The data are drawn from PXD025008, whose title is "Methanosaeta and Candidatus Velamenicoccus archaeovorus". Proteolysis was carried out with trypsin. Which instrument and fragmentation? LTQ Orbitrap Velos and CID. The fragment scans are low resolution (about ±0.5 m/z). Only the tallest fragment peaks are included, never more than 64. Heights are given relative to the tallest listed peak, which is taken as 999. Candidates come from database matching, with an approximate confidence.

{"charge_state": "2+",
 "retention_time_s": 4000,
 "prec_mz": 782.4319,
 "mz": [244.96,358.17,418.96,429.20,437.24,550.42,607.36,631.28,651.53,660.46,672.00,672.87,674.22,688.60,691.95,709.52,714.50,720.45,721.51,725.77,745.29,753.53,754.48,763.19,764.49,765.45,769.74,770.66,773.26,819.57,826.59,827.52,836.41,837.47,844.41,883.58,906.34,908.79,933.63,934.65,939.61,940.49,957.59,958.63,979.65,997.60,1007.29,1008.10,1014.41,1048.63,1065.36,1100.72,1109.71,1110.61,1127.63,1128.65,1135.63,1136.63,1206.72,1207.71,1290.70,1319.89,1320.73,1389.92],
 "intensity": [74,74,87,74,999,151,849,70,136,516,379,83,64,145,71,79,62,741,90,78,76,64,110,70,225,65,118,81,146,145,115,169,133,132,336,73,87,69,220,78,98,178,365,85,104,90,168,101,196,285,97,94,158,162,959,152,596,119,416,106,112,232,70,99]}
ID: IMLASDNVLGIYVR
Chance of being right: 0.99
Other contenders: none in contention
Modifications: none
Calculated monoisotopic mass: 1562.8490 Da
Precursor mass error: +0.1 ppm
Share of listed intensity explained: 73%
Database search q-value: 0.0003
Measured neutral mass: 1562.849 Da
Interpreted peaks:
437.24 → y(3)
550.42 → y(4)
607.36 → y(5)
720.45 → y(6)
819.57 → y(7)
933.63 → y(8)
1048.63 → y(9)
1135.63 → y(10)
1206.72 → y(11)
1319.89 → y(12)
660.46 → y(12)^2
358.17 → b(3)
429.20 → b(4)
631.28 → b(6)
745.29 → b(7)
844.41 → b(8)
957.59 → b(9)
1127.63 → b(11)
1290.70 → b(12)
1389.92 → b(13)
651.53 → y(12)-H2O^2
827.52 → b(8)-NH3
939.61 → b(9)-H2O
940.49 → b(9)-NH3
997.60 → b(10)-NH3
1109.71 → b(11)-H2O
1110.61 → b(11)-NH3
721.51 → y(6) isotope
934.65 → y(8) isotope
958.63 → b(9) isotope
1128.65 → b(11) isotope
1136.63 → y(10) isotope
1207.71 → y(11) isotope
1320.73 → y(12) isotope